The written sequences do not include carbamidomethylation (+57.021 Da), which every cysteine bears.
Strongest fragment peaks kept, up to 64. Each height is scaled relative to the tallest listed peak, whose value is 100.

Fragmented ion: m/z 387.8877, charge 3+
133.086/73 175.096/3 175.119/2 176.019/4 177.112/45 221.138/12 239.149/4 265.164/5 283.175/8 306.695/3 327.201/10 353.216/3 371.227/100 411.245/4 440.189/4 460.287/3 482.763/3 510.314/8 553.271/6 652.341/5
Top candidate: [Gln->pyro-Glu]-QRGDLVVHVR (confidence 90%)
Formula: C50H84N18O14 | Calculated mass: 1160.6414 Da | Precursor mass error: -0.1 ppm | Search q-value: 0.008 | Measured neutral mass: 1160.641 Da | Stretches of unproven order: Q1-D4, H8-V9
Ions assigned:
175.119 y(1)
411.245 y(3)
440.189 b(4)
510.314 y(4)
553.271 b(5)
652.341 b(6)

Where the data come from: Experimental condition: material: biological traces on historical clothing; extract: SDS-PAGE single band, trypsin digest. The proteins underwent trypsin digestion. Which instrument? Orbitrap Astral.